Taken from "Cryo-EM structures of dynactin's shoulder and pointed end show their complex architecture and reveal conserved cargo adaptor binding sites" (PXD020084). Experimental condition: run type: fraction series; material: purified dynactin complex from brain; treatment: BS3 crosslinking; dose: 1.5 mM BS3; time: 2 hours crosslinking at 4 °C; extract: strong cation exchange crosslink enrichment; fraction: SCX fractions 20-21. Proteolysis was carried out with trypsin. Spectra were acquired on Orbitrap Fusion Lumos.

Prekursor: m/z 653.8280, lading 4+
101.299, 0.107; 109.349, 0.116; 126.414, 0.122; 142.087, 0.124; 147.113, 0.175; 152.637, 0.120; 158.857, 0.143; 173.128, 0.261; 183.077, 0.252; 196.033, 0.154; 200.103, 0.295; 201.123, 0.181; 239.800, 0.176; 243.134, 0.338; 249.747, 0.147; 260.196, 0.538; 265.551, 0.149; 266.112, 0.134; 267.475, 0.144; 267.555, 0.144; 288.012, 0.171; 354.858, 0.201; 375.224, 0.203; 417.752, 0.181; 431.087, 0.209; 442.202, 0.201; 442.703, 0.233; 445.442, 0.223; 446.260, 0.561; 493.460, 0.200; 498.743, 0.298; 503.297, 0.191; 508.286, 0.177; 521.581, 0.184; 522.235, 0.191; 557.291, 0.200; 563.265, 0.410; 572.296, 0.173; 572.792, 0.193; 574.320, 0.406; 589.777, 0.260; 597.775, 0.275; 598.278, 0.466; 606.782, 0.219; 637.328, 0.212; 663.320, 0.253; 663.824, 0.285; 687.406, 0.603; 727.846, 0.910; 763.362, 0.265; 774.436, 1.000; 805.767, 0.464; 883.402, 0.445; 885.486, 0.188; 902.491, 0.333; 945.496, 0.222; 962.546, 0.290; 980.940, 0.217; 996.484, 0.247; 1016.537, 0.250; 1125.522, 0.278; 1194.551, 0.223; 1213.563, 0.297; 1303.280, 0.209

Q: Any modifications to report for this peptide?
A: No, none.

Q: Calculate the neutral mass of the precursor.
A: 2611.283 Da, the result of (m/z minus 1.00728) times 4.

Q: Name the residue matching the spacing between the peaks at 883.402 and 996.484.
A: A residue mass of 113.084, that of leucine or isoleucine (L/I), matches the observed gap of 113.082.

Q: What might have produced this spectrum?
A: KHELEMDLESLEAANQSLQADLK, 0.99

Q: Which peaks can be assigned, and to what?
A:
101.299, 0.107 ?; 109.349, 0.116 ?; 126.414, 0.122 ?; 142.087, 0.124 ?; 147.113, 0.175 y1; 152.637, 0.120 ?; 158.857, 0.143 ?; 173.128, 0.261 int. SL-CO; 183.077, 0.252 ?; 196.033, 0.154 ?; 200.103, 0.295 int. QA; 201.123, 0.181 int. SL; 239.800, 0.176 ?; 243.134, 0.338 int. EL; 249.747, 0.147 ?; 260.196, 0.538 y2; 265.551, 0.149 ?; 266.112, 0.134 ?; 267.475, 0.144 ?; 267.555, 0.144 ?; 288.012, 0.171 ?; 354.858, 0.201 ?; 375.224, 0.203 y3; 417.752, 0.181 ?; 431.087, 0.209 ?; 442.202, 0.201 b7++; 442.703, 0.233 ?; 445.442, 0.223 ?; 446.260, 0.561 y4; 493.460, 0.200 ?; 498.743, 0.298 b8++; 503.297, 0.191 ?; 508.286, 0.177 b4; 521.581, 0.184 ?; 522.235, 0.191 ?; 557.291, 0.200 y5-NH3; 563.265, 0.410 b9++; 572.296, 0.173 ?; 572.792, 0.193 ?; 574.320, 0.406 y5; 589.777, 0.260 ?; 597.775, 0.275 b10-H2O++; 598.278, 0.466 b10-NH3++; 606.782, 0.219 b10++; 637.328, 0.212 b5; 663.320, 0.253 b11++; 663.824, 0.285 b11++ M+1; 687.406, 0.603 y6; 727.846, 0.910 b12++; 763.362, 0.265 b13++; 774.436, 1.000 y7; 805.767, 0.464 ?; 883.402, 0.445 b7; 885.486, 0.188 ?; 902.491, 0.333 y8; 945.496, 0.222 ?; 962.546, 0.290 ?; 980.940, 0.217 ?; 996.484, 0.247 b8; 1016.537, 0.250 y9; 1125.522, 0.278 b9; 1194.551, 0.223 b10-H2O; 1213.563, 0.297 ?; 1303.280, 0.209 ?

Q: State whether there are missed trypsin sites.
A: Missed after K1; count 1.